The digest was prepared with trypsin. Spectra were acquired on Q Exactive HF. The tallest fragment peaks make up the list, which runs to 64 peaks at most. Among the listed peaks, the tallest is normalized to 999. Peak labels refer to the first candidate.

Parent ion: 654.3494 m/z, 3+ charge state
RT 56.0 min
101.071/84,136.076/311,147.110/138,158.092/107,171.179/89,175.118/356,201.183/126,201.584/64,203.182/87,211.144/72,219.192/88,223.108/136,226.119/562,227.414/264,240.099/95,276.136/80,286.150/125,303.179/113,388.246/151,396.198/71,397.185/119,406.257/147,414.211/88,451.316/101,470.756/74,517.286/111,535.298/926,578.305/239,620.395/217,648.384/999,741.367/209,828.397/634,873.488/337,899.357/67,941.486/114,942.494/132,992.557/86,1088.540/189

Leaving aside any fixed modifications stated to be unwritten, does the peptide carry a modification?
Yes, an iTRAQ 8-plex tag on the N-terminus.

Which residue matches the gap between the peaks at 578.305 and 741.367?
The observed gap, 163.062, agrees with the residue mass of tyrosine (Y), 163.063.

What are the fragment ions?
m/z 648.38: b3
m/z 535.30: b2
m/z 828.40: y6
m/z 226.12: internal-PQ
m/z 175.12: y1
m/z 873.49: b5
m/z 136.08: imm(Y)
m/z 578.31: y4
m/z 620.40: a3
m/z 741.37: y5
m/z 1088.54: y8
m/z 406.26: b1
m/z 942.49: y7 iso1
m/z 286.15: y2-NH3
m/z 941.49: y7
m/z 303.18: y2
m/z 517.29: b2-H2O
m/z 158.09: y1-NH3
m/z 414.21: y3-NH3
m/z 101.07: imm(Q)
m/z 276.14: internal-QF
m/z 211.14: internal-LP

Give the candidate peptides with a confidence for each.
[iTRAQ8plex]-TELPQFISYFQQR 0.99

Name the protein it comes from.
Tubulin--tyrosine ligase-like protein 12 SET-like domain-containing protein (A0A8C2NHQ5), residues 442 to 454; it is shared, with other genes numbering 4.